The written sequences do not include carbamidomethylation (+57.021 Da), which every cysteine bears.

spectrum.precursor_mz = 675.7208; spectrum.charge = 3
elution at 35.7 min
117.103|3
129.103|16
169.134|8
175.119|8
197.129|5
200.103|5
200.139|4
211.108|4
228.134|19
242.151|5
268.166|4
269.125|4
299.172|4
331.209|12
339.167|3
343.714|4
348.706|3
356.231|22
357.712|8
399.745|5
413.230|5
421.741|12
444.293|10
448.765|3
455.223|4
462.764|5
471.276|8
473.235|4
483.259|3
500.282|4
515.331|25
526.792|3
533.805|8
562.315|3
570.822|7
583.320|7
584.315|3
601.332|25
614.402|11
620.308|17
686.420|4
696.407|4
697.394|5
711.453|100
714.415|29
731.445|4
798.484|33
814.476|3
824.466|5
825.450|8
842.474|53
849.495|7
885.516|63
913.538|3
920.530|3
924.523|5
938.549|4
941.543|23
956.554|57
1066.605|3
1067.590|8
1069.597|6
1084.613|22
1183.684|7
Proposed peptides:
* KLSGNTLQVQASSPVALGVR (99%)
Elemental formula: C87H153N27O28; Error: +1.3 ppm; Explained intensity: 89%; Cleavages seen: 14 of 19; Observed mass: 2024.141 Da
Annotation: 175.119 [y1], 331.209 [y3], 444.293 [y4], 515.331 [y5], 614.402 [y6], 711.453 [y7], 356.231 [y7 2+], 798.484 [y8], 399.745 [y8 2+], 885.516 [y9], 956.554 [y10], 1084.613 [y11], 1183.684 [y12], 500.282 [b5], 601.332 [b6], 714.415 [b7], 357.712 [b7 2+], 842.474 [b8], 421.741 [b8 2+], 941.543 [b9], 471.276 [b9 2+], 1069.597 [b10], 570.822 [b11 2+], 938.549 [y10-H2O], 1066.605 [y11-H2O], 1067.590 [y11-NH3], 533.805 [y11-H2O 2+], 483.259 [b5-NH3], 583.320 [b6-H2O], 696.407 [b7-H2O], 697.394 [b7-NH3], 348.706 [b7-H2O 2+], 824.466 [b8-H2O], 825.450 [b8-NH3], 413.230 [b8-NH3 2+], 924.523 [b9-NH3], 462.764 [b9-NH3 2+], 526.792 [b10-NH3 2+], 562.315 [b11-NH3 2+], 686.420 [a7], 814.476 [a8], 169.134 [internal PV-CO], 197.129 [internal PV], 200.103 [internal QA], 200.139 [internal QV-CO], 228.134 [internal QV], 242.151 [internal LQ], 268.166 [internal PVA], 299.172 [internal VQA]

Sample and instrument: The sample: run type: standard. Fragmented by HCD. Material: synthetic peptides.